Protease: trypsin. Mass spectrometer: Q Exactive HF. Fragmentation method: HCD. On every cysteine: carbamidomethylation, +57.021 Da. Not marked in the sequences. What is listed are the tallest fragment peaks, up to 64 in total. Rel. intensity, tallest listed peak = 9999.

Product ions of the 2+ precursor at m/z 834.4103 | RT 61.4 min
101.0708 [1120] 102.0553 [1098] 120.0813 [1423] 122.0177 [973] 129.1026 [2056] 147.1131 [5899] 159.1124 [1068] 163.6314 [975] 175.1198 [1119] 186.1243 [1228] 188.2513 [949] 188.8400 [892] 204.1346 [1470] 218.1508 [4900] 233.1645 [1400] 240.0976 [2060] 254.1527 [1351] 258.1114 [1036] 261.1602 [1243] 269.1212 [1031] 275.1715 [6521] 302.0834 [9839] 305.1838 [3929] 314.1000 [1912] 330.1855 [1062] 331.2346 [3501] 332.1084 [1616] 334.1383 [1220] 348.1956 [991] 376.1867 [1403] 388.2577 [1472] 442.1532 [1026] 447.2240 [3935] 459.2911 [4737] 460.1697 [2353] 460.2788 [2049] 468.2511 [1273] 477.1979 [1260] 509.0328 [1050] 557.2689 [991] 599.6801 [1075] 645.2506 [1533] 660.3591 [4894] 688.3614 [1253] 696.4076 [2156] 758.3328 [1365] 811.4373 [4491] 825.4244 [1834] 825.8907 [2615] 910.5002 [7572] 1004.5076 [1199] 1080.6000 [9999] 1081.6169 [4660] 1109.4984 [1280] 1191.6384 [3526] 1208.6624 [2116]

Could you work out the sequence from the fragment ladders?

The precursor, m/z 834.4103 with charge state 2+, has neutral mass 1666.806 Da.

Start at 19.018 (water plus a proton) and follow the y series from the C-terminus:
y1 147.1131: +128.0953 = K
y2 218.1508: +71.0377 = A
y3 331.2346: +113.0838 = L/I
y4 460.2788: +129.0442 = E
y6 696.4076: +236.1288 = a gap that fits H + V (order open)
y7 811.4373: +115.0297 = D
y8 910.5002: +99.0629 = V
y10 1080.6000: +170.0998 = a gap that fits A + V, or G + L/I (order open)
y11 1208.6624: +128.0624 = Q
Spacing between the final y ion and MH+: 459.15 = a gap, not read here

b series (read from the N-terminus; start 1.007, a proton):
b 332.1084: +331.1011 = a gap, not read here
b 460.1697: +128.0613 = Q
b 645.2506: +185.0809 = a gap that fits A + N, or G + Q (order open)
b 758.3328: +113.0822 = L/I
b 1109.4984: +351.1656 = a gap, not read here

b 645.2506 plus y 1080.6000 differs from the neutral mass plus two protons by 57.03 = G
b 1109.4984 plus y 696.4076 differs from the neutral mass plus two protons by 137.09 = H
b 1109.4984 plus y 460.2788 differs from the neutral mass plus two protons by 99.04 = V

These steps get as far as <331.1011>QQGLVDHVELAK, leaving the gaps open. L is written for L/I.

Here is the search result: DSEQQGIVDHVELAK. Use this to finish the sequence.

Gap 331.1011 -> DSE (331.102)
Calculated mass 1666.816 Da; observed 1666.806 Da.

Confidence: fairly confident, 90%
Ion assignments:
mz,ion
147.1131,y(1)
218.1508,y(2)
331.2346,y(3)
460.2788,y(4)
696.4076,y(6)
811.4373,y(7)
910.5002,y(8)
1080.6000,y(10)
1208.6624,y(11)
332.1084,b(3)
460.1697,b(4)
645.2506,b(6)
758.3328,b(7)
1109.4984,b(10)
129.1026,y(1)-H2O
1191.6384,y(11)-NH3
660.3591,y(12)-NH3++
314.1000,b(3)-H2O
442.1532,b(4)-H2O
240.0976,EQ-H2O internal
258.1114,EQ internal
101.0708,Imm-Q
102.0553,Imm-E